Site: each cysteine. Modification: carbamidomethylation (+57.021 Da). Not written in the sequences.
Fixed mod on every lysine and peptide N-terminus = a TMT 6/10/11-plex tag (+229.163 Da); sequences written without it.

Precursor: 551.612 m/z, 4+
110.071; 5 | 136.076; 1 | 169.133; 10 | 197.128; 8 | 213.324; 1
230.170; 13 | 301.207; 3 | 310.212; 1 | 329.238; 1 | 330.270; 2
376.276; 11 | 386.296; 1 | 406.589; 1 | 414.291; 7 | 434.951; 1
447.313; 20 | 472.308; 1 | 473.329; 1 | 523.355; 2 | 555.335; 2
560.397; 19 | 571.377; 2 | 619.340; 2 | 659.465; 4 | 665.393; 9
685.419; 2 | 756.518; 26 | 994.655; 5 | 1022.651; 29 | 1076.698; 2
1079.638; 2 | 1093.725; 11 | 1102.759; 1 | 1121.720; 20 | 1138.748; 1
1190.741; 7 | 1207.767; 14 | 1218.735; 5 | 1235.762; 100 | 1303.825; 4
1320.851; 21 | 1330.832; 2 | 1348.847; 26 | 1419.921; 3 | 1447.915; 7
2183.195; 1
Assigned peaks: 376.276 is y1, 447.313 is y2, 560.397 is y3, 659.465 is y4, 756.518 is y5, 301.207 is b1, 414.291 is b2, 665.393 is b4, 1022.651 is b5, 1121.720 is b6, 1235.762 is b7, 1348.847 is b8, 1447.915 is b9, 1218.735 is b7-NH3, 1330.832 is b8-H2O, 386.296 is a2, 523.355 is a3, 994.655 is a5, 1093.725 is a6, 1207.767 is a7, 1320.851 is a8, 1419.921 is a9, 169.133 is internal-VP-CO, 197.128 is internal-VP, 310.212 is internal-IVP, 472.308 is internal-NK, 571.377 is internal-NKV, 685.419 is internal-NKVN, 110.071 is H immonium, 230.170 is cleaved tag
Best hit: AIHNKVNIVPVIAK
Probability: 99%
Molecular formula: C94[13C]12H182N23[15N]3O23 | Theoretical neutral mass: 2202.4185 Da | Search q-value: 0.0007 | Source protein: Septin-2 (SEPTIN2, Q15019) | Position in protein: 170-183 | Measured neutral mass: 2202.419 Da | Order not shown by the fragments: H3-N4

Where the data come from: Species sampled: Homo sapiens. Digestion enzyme: trypsin. MS used: Q Exactive HF-X. Charge deconvolution was applied to those fragments whose charge was readable.